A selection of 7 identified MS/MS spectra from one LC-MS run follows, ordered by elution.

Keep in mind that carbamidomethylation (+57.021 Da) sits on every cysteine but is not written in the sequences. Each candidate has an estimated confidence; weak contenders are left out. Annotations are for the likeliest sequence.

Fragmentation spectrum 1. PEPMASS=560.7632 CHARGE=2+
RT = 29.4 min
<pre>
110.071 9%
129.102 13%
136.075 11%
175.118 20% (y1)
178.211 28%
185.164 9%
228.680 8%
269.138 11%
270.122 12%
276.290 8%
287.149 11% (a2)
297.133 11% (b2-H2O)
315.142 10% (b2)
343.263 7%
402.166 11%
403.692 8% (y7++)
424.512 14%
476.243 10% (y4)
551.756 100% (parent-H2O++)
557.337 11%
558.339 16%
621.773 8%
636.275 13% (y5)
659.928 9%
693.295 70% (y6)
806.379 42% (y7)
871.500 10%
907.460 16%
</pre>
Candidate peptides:
  QWLGCSVDR	99%

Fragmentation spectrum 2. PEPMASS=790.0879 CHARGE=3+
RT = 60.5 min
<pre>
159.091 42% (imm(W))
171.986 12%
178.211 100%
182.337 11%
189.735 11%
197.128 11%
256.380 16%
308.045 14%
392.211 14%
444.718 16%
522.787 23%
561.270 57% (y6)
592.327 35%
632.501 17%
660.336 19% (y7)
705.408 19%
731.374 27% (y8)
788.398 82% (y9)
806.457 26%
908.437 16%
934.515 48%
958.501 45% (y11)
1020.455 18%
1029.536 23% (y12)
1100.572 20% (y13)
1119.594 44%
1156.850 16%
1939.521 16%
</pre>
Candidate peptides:
  AADHSKLWFVIAAGLGAVGGNSAR	90%

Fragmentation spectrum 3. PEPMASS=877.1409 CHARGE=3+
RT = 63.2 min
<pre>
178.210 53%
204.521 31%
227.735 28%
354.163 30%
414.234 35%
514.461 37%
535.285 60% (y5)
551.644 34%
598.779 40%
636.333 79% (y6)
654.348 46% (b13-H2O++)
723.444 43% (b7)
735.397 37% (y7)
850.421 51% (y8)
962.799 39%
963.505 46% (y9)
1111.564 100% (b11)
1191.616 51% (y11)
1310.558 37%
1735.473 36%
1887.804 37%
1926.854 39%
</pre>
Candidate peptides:
  VTARPVVTDGDLTLEVLDVTGPFSK	90%

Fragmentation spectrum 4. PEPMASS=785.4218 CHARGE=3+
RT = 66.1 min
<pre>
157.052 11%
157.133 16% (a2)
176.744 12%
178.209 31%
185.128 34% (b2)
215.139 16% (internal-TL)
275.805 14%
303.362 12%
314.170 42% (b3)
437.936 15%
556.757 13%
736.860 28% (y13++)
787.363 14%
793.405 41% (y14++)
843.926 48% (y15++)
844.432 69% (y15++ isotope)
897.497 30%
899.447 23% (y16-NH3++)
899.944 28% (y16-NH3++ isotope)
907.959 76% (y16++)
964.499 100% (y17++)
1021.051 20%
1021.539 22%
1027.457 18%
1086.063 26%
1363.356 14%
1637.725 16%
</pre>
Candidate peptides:
  LAEILQTLFTGYGDRPALGYR	90%

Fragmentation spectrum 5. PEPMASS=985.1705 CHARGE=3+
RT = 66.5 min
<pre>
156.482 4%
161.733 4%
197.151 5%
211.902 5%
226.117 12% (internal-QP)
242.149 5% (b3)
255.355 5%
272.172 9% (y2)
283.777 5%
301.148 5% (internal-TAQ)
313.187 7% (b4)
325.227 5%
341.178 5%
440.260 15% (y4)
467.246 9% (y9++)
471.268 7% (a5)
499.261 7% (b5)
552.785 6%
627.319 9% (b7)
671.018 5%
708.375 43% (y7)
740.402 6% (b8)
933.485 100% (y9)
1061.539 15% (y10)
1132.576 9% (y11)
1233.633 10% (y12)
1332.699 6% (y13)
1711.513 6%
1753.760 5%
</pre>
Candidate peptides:
  GLAAWGALGFGYAEVGTVTAQPQPGNPAPR	90%

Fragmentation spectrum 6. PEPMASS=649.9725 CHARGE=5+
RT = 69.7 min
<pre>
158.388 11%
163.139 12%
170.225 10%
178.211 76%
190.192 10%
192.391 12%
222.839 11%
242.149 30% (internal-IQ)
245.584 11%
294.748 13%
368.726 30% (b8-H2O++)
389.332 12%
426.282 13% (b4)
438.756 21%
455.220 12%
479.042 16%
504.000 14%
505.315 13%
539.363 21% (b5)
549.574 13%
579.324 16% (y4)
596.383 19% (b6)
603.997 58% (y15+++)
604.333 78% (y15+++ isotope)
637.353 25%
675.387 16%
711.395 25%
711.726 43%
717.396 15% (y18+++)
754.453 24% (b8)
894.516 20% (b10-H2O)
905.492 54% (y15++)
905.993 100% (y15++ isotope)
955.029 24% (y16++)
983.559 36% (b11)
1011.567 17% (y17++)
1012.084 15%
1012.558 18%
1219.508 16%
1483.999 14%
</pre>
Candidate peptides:
  RVAVIGTGASAIQIVPEIVKDVAELHLYQR	90%

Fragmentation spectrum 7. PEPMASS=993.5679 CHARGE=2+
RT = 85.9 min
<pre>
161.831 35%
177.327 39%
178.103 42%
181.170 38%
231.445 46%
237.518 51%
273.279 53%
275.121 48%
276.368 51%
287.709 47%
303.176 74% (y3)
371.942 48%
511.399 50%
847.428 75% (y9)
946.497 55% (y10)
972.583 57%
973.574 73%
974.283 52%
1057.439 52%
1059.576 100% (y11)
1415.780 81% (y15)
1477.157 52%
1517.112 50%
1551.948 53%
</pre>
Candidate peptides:
  GVLSTISGLVIVASASIDGAR	90%

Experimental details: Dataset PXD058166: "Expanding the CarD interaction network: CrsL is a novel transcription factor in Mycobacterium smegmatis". The material is from Mycolicibacterium smegmatis. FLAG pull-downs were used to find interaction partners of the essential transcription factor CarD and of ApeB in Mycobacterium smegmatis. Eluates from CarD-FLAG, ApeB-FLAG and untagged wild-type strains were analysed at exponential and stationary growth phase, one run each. Anti-FLAG M2 resin immunoprecipitation from lysates, elution with 3x FLAG peptide, tryptic digestion; nanoLC on Acclaim PepMap100 50 cm column coupled to Orbitrap Fusion Lumos, label-free. Experimental condition: material: cells; genotype: ApeB-FLAG; treatment: anhydrotetracycline induction; dose: 10 ng/mL anhydrotetracycline; time: stationary phase (24 h); medium: Middlebrook 7H9 with 0.2% glycerol and 0.05% Tween 80; extract: anti-FLAG immunoprecipitation eluate. The peptides result from digestion with trypsin. How were the spectra acquired? On Orbitrap Fusion Lumos, using HCD.